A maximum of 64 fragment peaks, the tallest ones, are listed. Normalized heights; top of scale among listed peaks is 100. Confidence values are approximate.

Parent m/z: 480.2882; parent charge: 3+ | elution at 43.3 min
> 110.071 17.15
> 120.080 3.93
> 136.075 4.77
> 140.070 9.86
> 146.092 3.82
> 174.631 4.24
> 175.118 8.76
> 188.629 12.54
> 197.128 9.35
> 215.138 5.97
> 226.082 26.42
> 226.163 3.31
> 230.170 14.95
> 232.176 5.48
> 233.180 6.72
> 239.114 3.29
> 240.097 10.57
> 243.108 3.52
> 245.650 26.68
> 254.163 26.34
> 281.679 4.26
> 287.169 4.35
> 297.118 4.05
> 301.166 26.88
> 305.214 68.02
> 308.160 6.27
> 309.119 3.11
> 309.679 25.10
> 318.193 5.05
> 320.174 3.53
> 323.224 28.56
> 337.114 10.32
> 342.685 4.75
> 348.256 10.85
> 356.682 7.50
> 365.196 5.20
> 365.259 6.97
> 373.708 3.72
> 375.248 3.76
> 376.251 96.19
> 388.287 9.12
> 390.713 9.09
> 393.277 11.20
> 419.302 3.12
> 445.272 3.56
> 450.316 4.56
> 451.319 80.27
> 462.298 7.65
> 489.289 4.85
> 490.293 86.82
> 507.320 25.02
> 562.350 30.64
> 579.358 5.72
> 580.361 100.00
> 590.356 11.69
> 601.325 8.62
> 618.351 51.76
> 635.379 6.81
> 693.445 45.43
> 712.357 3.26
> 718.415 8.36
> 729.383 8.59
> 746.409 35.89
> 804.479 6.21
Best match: [TMTpro]-ANQQLEK[TMTpro], probability 99%
Formula: C50[13C]14H109N13[15N]4O19
Theoretical neutral mass: 1437.8437 Da
Explained intensity: 60%
Backbone bonds with an ion: 6 of 6
Source protein: Ras GTPase-activating-like protein IQGAP2 (IQGAP2, Q13576)
Protein positions: 817-823
Species: Homo sapiens
Observed mass: 1437.843 Da
Interpreted peaks:
226.163 → y1 2+
243.108 → NQ internal
281.679 → y2-H2O 2+
305.214 → intact tag
348.256 → a1
376.251 → b1
451.319 → y1
462.298 → a2
490.293 → b2
562.350 → y2-H2O
580.361 → y2
590.356 → a3
601.325 → b3-NH3
618.351 → b3
693.445 → y3
718.415 → a4
729.383 → b4-NH3
746.409 → b4
804.479 → y4-NH3

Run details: Sampled organism(s): Homo sapiens. Digestion enzyme: trypsin. Spectra from Orbitrap Exploris 480, fragmentation method HCD.